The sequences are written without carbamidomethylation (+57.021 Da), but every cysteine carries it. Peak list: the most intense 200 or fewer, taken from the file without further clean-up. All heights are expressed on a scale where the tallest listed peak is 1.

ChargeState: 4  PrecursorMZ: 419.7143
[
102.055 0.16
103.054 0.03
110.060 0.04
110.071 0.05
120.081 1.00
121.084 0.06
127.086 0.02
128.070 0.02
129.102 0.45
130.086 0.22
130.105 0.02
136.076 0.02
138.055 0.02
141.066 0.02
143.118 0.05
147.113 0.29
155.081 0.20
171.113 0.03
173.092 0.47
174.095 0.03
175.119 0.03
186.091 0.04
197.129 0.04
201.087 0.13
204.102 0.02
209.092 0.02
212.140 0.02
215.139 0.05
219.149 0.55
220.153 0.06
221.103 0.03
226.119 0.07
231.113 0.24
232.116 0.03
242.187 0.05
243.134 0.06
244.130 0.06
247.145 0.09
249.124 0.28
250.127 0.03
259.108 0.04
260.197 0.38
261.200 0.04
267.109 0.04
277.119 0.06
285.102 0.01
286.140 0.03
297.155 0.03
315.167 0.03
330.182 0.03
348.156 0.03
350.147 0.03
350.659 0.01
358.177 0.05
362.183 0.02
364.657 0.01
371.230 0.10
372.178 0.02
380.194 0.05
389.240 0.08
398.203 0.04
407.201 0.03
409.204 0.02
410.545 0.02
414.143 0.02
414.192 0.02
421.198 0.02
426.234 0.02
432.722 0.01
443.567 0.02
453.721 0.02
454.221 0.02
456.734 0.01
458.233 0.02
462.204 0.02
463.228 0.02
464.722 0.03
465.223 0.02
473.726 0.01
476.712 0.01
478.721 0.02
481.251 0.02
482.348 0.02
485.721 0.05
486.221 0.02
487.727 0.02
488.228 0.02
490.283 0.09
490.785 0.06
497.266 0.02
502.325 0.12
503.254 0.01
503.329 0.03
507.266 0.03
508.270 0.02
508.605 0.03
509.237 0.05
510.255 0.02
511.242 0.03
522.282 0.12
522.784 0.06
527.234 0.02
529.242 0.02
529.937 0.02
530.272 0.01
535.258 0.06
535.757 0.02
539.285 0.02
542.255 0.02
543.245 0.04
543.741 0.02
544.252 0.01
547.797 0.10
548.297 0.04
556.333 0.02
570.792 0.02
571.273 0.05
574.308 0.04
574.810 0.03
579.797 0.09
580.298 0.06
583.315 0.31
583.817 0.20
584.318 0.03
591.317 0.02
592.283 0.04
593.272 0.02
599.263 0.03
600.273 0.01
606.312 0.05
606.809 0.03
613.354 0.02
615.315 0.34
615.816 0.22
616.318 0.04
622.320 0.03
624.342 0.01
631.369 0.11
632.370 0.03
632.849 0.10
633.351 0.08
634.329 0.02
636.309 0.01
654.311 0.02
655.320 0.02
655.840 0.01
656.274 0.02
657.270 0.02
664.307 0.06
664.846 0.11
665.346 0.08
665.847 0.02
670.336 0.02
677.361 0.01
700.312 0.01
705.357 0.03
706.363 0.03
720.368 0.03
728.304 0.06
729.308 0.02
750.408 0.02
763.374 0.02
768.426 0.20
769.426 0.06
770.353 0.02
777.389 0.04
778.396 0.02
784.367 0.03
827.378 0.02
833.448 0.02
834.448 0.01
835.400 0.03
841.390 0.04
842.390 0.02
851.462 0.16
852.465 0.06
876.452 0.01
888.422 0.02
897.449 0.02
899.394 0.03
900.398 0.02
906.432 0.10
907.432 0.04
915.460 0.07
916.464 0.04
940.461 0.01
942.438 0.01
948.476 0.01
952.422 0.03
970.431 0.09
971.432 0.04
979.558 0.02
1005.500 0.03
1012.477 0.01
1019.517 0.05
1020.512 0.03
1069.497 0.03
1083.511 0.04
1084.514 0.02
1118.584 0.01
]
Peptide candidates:
* AEFVADKM[Oxidation]HEIELK, firm, 99%
PTMs: oxidation on M8 | Molecular formula: C74H118N18O24S | Calculated mass: 1674.8287 Da | Share of listed intensity explained: 70% | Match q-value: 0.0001 | Protein: GYF domain-containing protein (KIW84_076767, A0A9D4VXE0) | Taxon: Pisum sativum
Peak assignments:
102.055	imm. E
110.071	imm. H
120.081	imm. F
121.084	imm. F M+1
129.102	y1-18
130.086	y1-17
130.105	y1-18 M+1
143.118	internal-VA-28
147.113	y1
171.113	internal-VA
173.092	a2
174.095	a2 M+1
201.087	b2
215.139	internal-EI-28
219.149	internal-FV-28
220.153	internal-FV-28 M+1
242.187	y2-18
243.134	internal-EI
244.130	internal-DK
247.145	internal-FV
249.124	internal-EF-28
250.127	internal-EF-28 M+1
259.108	internal-EF-18
260.197	y2
261.200	y2 M+1
267.109	internal-HE
277.119	internal-EF
285.102	internal-M[Oxidation]H
286.140	internal-VAD
315.167	internal-ADK
348.156	b3
362.183	internal-HEI-18
371.230	y3-18
372.178	internal-EIE
380.194	internal-HEI
389.240	y3
410.545	y10^3
414.143	internal-M[Oxidation]HE
426.234	y7-64^2
443.567	y11^3
458.233	y7^2
462.204	internal-ADKM[Oxidation]
490.283	y8-64^2
490.785	y8-64^2 M+1
502.325	y4
503.329	y4 M+1
509.237	internal-HEIE
522.282	y8^2
522.784	y8^2 M+1
547.797	y9-64^2
548.297	y9-64^2 M+1
570.792	y9-18^2
579.797	y9^2
580.298	y9^2 M+1
583.315	y10-64^2
583.817	y10-64^2 M+1
584.318	y10-64^2 M+2
606.312	y10-18^2
606.809	y10-18^2 M+1
613.354	y5-18
615.315	y10^2
615.816	y10^2 M+1
616.318	y10^2 M+2
631.369	y5
632.370	y5 M+1
632.849	y11-64^2
633.351	y11-64^2 M+1
655.840	y11-18^2
664.846	y11^2
665.346	y11^2 M+1
665.847	y11^2 M+2
700.312	b12-17^2
768.426	y6
769.426	y6 M+1
851.462	y7-64
852.465	y7-64 M+1
897.449	y7-18
915.460	y7
916.464	y7 M+1
979.558	y8-64

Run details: The sample derives from Lathyrus oleraceus. Recorded for this sample: material: chloroplast membrane fraction; extract: sucrose gradient membrane fraction, in-gel tryptic digest. The digestion used trypsin. MS used: Orbitrap Eclipse.